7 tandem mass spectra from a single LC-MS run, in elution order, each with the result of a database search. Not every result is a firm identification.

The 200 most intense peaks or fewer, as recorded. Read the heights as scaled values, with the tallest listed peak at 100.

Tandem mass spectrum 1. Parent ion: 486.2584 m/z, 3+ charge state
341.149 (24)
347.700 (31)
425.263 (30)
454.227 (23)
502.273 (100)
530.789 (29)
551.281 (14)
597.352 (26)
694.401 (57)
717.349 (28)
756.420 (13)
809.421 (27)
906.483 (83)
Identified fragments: int. PDAG 341.149, y6 2+ 347.700, y3 425.263, b5 454.227, y9 2+ 502.273, y10 2+ 530.789, b6 551.281, y5 597.352, y6 694.401, y7 809.421, y8 906.483
Suggested sequence: LPDAGPPS[Formyl]PATHLR
Certainty: good
Explained intensity: 92%

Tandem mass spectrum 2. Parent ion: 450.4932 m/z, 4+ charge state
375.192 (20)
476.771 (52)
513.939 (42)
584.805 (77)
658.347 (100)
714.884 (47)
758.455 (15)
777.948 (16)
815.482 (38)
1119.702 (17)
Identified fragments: y3 375.192, y8 2+ 476.771, y10 2+ 584.805, y11 2+ 658.347, y12 2+ 714.884, y6 758.455, y7 815.482
Suggested sequence: LEQLFSEHGK[Carbamidomethyl]VVEAR
Certainty: tentative
Other candidates: LEQLFSEH[Carbamidomethyl]GKVVEAR, speculative

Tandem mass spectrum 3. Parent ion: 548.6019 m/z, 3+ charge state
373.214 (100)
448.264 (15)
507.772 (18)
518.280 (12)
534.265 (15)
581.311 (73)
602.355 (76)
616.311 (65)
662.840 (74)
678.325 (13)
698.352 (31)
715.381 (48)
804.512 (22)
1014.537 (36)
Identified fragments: y3 373.214, y8 2+ 507.772, b9-H2O 2+ 534.265, y9 2+ 581.311, y5 616.311, y10 2+ 662.840, y11 2+ 698.352, y6 715.381, y8 1014.537
Suggested sequence: M[Oxidation]TAYFNK[Carbamidomethyl]VGWPEK
Certainty: fair

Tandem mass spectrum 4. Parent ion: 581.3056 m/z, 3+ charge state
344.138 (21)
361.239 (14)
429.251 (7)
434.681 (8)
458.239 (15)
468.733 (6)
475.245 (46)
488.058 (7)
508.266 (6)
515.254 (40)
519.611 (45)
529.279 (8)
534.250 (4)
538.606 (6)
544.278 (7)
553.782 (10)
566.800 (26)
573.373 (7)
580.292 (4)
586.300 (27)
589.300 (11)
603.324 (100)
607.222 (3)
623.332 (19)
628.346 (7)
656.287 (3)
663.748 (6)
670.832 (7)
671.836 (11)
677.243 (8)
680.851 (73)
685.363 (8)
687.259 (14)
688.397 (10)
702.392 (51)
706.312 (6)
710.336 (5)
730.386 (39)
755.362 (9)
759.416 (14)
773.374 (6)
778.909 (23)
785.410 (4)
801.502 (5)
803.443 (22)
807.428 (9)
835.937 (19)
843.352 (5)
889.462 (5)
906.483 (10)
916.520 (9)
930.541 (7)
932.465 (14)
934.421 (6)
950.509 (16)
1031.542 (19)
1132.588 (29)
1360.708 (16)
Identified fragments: y14 3+ 519.611, y10 2+ 566.800, y5 573.373, y11 2+ 623.332, y12-H2O 2+ 671.836, y12 2+ 680.851, y6 688.397, y13 2+ 730.386, y14 2+ 778.909, y15 2+ 807.428, y16 2+ 835.937, y8 916.520, y9 1031.542, y10 1132.588, y12 1360.708
Suggested sequence: AGGPVDLTDDLDKLQGK
Certainty: firm
Explained intensity: 38%; Termini: one end was not made by the enzyme

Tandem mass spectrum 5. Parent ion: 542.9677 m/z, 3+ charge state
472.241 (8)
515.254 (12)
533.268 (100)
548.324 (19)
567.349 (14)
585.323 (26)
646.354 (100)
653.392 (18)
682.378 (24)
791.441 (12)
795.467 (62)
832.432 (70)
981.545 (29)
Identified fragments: int. DKID 472.241, y5-H2O 515.254, y5 533.268, b5 585.323, y6 646.354, b6 682.378, b7 795.467, y7 832.432, b8 981.545
Suggested sequence: IDKIDPLWLDTAAR
Certainty: good
Explained intensity: 87%

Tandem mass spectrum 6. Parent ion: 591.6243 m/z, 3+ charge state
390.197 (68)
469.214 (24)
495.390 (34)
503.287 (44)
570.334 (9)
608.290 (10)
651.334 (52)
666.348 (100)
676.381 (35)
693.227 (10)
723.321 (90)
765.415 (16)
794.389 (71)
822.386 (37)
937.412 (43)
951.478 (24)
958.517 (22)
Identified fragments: y3 390.197, y4 503.287, b5 608.290, y5 666.348, b6 723.321, y6 765.415, a7 794.389, b7 822.386, b8 937.412, y8 951.478
Suggested sequence: LLELDDVDAVYIDQK and an aluminium ion in place of three protons (+23.958 Da), position not fixed by the fragments
Certainty: good

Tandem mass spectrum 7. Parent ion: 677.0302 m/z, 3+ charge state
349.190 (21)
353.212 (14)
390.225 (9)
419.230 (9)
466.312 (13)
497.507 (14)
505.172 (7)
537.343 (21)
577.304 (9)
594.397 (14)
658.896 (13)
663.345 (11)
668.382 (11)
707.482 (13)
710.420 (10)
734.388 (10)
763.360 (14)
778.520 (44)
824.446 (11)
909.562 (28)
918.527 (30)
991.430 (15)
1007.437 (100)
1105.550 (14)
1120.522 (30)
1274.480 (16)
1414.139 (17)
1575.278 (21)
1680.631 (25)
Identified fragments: y2 349.190, int. PLAALA 537.343, y4 577.304, b6 594.397, b7 707.482, y6 763.360, b8 778.520, b9 909.562, y8 1007.437, y9 1120.522
Suggested sequence: IKPLAALAMIDEGELDW[Oxidation]K
Certainty: tentative

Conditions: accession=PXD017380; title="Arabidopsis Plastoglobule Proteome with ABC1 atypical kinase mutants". In terms of species, the sample is from Arabidopsis thaliana. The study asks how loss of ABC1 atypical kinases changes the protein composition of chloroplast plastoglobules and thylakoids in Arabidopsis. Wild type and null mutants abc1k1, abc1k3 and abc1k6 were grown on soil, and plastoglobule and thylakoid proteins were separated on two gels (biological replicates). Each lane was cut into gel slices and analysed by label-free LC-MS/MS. Conditions of this sample: strain: Col-0; time: 2.5 weeks growth; medium: soil, 16 hour photoperiod. Proteolysis was carried out with trypsin. The peptides were measured on Q Exactive.